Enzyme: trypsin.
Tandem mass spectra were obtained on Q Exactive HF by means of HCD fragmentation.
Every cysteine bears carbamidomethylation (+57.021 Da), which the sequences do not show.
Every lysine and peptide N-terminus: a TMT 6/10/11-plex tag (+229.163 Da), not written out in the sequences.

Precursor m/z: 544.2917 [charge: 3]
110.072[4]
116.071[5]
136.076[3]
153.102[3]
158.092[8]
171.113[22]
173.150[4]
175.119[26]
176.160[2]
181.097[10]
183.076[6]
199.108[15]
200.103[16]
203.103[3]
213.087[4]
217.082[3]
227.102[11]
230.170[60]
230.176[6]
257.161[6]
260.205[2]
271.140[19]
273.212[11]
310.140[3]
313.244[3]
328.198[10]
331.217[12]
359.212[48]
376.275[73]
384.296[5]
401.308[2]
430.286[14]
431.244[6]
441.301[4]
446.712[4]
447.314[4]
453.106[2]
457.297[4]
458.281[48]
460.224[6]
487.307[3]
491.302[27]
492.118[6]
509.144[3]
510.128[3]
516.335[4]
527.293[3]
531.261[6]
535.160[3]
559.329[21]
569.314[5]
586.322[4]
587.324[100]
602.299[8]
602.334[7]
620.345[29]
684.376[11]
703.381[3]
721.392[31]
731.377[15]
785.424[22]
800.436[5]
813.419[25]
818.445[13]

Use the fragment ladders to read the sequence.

The precursor m/z of 544.2917 at charge 3+ translates to a neutral mass of 1629.853 Da.

Take water plus a proton (19.018) as the start and read the y series from the C-terminus:
y1 376.275: +357.257 = K(+229.16)
y2 491.302: +115.027 = D
y3 620.345: +129.043 = E
y4 721.392: +101.047 = T
y5 818.445: +97.053 = P
Last y ion to MH+: 812.42 = a gap of unknown composition

b series | from N-terminus | start H+ (1.007):
b1 359.212: +358.205 = E with the terminal +229.16
b2 458.281: +99.069 = V
b3 587.324: +129.043 = E
b4 684.376: +97.052 = P
b5 813.419: +129.043 = E

The peptide comes out as EVEPEPTEDK, calculated mass 1629.850 Da.

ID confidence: 99%
Peak identities:
171.113  internal PT-CO
181.097  internal PT-H2O
199.108  internal PT
227.102  internal EP
230.170  intact tag
331.217  a1
359.212  b1
376.275  y1
430.286  a2
458.281  b2
491.302  y2
559.329  a3
569.314  b3-H2O
587.324  b3
602.334  y3-H2O
620.345  y3
684.376  b4
703.381  y4-H2O
721.392  y4
785.424  a5
800.436  y5-H2O
813.419  b5
818.445  y5